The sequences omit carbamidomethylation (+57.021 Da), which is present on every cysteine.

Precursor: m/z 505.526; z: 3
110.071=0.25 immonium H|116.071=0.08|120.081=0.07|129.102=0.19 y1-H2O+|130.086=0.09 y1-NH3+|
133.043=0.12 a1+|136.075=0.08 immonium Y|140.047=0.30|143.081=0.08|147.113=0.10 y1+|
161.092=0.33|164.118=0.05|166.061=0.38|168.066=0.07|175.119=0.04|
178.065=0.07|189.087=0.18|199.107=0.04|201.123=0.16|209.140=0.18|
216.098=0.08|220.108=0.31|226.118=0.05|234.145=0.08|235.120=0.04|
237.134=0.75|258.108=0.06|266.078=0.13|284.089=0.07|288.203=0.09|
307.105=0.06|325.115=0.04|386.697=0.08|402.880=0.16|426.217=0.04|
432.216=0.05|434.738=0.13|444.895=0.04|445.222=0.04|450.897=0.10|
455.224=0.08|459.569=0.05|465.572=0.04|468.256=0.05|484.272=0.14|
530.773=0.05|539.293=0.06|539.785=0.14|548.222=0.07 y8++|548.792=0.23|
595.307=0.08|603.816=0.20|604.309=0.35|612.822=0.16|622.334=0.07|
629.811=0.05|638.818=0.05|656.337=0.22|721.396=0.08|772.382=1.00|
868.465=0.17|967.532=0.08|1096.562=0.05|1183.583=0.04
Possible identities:
- CCVCHDVCYNK (60%)
- another sequence or form (40%)

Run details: The sample was taken from Nematostella vectensis. The proteins underwent trypsin digestion. Instrument and fragmentation method: Q Exactive, HCD.